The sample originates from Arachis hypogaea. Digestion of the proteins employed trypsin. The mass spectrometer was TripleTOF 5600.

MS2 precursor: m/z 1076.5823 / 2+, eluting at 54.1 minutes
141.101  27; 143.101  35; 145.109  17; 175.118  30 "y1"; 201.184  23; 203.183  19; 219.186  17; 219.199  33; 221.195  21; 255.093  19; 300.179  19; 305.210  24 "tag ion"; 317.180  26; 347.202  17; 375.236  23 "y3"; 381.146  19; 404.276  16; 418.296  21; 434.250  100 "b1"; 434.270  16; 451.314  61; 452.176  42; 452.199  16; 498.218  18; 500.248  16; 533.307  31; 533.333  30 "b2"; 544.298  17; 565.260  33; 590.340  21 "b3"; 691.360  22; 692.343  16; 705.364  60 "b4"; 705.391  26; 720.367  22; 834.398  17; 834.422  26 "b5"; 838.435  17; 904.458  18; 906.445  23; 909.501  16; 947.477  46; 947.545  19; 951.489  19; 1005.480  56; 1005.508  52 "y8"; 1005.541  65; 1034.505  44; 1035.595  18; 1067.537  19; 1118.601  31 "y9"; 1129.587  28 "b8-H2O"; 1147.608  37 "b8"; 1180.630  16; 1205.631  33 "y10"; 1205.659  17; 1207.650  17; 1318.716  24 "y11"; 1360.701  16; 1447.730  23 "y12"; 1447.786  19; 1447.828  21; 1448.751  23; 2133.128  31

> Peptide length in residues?
Peptide length = 16 residues.

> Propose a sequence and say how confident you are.
(+304.21)-EVGDEISIPAFWESIR
Estimated confidence: very high

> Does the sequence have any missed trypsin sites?
No missed cleavages.

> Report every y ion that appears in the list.
y1, y3, y8, y9, y10, y11 and y12.

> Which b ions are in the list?
b1, b2, b3, b4, b5 and b8.

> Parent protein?
Uncharacterized protein (Ahy_B03g063019, A0A444ZVZ3), residues 459 to 474; the same sequence is also encoded elsewhere (other genes: 1).